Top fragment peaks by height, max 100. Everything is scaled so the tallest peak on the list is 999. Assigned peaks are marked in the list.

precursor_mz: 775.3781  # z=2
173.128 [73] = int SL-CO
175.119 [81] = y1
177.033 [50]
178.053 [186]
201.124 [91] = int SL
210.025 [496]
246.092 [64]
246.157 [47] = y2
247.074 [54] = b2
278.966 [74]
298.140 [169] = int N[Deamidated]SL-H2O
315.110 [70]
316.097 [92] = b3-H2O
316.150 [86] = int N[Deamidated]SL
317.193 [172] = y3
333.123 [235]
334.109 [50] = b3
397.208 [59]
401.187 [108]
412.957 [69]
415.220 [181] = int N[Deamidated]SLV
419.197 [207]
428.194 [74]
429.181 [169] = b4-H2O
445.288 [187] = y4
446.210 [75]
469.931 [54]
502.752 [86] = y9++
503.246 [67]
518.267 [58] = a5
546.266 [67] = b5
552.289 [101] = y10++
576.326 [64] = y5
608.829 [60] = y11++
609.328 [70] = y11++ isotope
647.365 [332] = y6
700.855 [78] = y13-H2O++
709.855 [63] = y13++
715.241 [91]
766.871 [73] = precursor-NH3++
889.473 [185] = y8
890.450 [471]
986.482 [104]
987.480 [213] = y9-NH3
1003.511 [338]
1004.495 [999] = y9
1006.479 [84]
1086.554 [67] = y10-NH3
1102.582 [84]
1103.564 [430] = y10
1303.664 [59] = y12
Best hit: MN[Deamidated]SLVN[Deamidated]NQAMKAAR
Conf.: uncertain
Close rivals: MN[Deamidated]SLVNN[Deamidated]QAMKAAR (outside chance); MN[Deamidated]SLVNNQ[Deamidated]AMKAAR (outside chance)
Neutral mass: 1548.742 Da

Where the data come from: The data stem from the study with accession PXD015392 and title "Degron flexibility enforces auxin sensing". Species: Arabidopsis thaliana. Enzymatic digestion was performed using trypsin. Data were collected on Q Exactive Plus.